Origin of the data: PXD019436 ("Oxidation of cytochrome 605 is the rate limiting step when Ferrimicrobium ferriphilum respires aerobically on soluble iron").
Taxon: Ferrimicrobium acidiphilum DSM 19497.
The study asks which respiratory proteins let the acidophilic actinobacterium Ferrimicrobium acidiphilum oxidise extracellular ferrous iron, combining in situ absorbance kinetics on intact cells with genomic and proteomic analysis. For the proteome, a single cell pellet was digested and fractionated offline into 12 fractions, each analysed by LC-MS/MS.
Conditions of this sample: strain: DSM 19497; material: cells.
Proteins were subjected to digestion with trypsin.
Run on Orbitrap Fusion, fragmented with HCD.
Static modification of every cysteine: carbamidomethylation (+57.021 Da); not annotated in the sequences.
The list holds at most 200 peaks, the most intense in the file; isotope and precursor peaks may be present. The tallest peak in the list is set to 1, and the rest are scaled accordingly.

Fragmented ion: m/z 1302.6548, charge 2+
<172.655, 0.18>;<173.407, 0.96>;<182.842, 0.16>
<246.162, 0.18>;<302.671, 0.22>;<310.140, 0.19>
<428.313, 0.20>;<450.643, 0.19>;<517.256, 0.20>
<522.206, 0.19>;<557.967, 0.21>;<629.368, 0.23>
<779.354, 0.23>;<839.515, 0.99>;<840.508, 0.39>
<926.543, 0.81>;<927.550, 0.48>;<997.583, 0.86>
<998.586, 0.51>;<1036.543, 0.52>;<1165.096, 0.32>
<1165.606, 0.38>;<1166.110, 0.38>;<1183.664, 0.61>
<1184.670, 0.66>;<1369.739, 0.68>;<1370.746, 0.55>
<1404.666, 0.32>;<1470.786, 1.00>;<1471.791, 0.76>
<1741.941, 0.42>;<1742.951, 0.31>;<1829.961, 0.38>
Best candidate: STSPSGSATSGTITWWASPIAQVGVR
Confidence: 90%
Mods: none
Formula: C114H178N32O38
Precursor mass error: -1.1 ppm
Cleavages seen: 9 of 25
Protein: Putative ABC transporter-binding protein (FEAC_27220, A0A0D8FQH5)
Neutral mass: 2603.295 Da
Termini: one end was not made by the enzyme
Peak identities:
- 629.368: y6
- 839.515: y8
- 926.543: y9
- 927.550: y9 iso1
- 997.583: y10
- 998.586: y10 iso1
- 1165.096: y23^2+
- 1165.606: y23^2+ iso1
- 1166.110: y23^2+ iso2
- 1183.664: y11
- 1184.670: y11 iso1
- 1369.739: y12
- 1370.746: y12 iso1
- 1470.786: y13
- 1471.791: y13 iso1
- 1741.941: y16
- 1742.951: y16 iso1